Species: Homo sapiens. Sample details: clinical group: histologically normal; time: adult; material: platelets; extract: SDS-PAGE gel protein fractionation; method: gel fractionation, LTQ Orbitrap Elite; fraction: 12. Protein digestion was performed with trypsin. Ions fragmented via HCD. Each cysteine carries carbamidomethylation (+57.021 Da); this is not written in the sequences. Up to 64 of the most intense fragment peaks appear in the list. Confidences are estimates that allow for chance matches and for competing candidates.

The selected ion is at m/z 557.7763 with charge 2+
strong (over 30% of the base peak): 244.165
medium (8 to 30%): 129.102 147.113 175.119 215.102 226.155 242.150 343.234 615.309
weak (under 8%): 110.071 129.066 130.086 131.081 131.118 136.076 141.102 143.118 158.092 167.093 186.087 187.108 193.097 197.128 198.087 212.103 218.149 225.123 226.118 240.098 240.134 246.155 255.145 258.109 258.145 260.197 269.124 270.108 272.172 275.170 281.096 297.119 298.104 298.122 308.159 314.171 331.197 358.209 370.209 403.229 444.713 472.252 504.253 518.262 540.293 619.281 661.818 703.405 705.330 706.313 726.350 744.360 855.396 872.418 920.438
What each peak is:
129.102	y(1)-H2O+
130.086	y(1)-NH3+
147.113	y(1)+
218.149	y(2)+
225.123	b(2)-NH3+
242.150	b(2)+
258.145	y(3)-NH3+
275.170	y(3)+
308.159	y(7)++
370.209	b(3)+
403.229	y(5)+
518.262	y(6)+
615.309	y(7)+
726.350	y(8)-H2O+
744.360	y(8)+
855.396	y(9)-NH3+
872.418	y(9)+
Possible sequences:
  LQQEPDGAGAK via the M+1 peak (confidence 0.90)
Modified residues: none; Chemical formula: C46H76N14O18; Theoretical neutral mass: 1112.5462 Da; Source protein: Diacylglycerol kinase zeta (DGKZ, Q13574); Location: 694-704; Observed mass: 1113.538 Da (M+1 peak); Stretches of unproven order: L1-Q2, G7-A8